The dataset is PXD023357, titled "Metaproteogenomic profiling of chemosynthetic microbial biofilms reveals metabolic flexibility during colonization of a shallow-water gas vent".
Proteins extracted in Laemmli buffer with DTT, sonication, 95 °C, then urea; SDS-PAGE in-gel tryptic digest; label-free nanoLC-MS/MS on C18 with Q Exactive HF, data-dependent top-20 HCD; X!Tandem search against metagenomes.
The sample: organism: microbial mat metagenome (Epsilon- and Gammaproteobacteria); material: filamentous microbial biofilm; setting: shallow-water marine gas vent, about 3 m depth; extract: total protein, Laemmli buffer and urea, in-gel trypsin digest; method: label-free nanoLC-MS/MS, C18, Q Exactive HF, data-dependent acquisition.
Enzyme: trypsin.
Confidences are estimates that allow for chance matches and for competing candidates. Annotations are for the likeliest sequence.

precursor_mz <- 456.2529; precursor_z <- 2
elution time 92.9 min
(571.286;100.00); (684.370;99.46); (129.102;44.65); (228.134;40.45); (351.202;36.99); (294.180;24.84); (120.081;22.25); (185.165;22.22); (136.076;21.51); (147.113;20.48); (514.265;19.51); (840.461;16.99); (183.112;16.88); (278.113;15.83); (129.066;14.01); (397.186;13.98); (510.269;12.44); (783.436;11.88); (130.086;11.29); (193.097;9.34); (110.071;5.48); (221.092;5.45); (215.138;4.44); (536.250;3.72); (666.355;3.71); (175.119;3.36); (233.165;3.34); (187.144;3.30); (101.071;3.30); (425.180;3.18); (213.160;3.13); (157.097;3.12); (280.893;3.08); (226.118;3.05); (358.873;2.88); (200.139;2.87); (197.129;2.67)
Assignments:
147.113 → y(1)
294.180 → y(2)
351.202 → y(3)
514.265 → y(4)
571.286 → y(5)
684.370 → y(6)
783.436 → y(7)
840.461 → y(8)
129.066 → b(2)
228.134 → b(3)
129.102 → y(1)-H2O
130.086 → y(1)-NH3
101.071 → a(2)
200.139 → a(3)
157.097 → int. GV
185.165 → int. VL-CO
193.097 → int. GY-CO
213.160 → int. VL
221.092 → int. GY
278.113 → int. GYG
425.180 → int. GYGF
120.081 → imm. F
136.076 → imm. Y
Proposed peptide: AGVLGYGFK
Conf.: 0.99
Precursor error: -0.0 ppm; Explained intensity: 87%; Bond coverage: 8 of 8; Measured neutral mass: 910.491 Da; Stretches of unproven order: none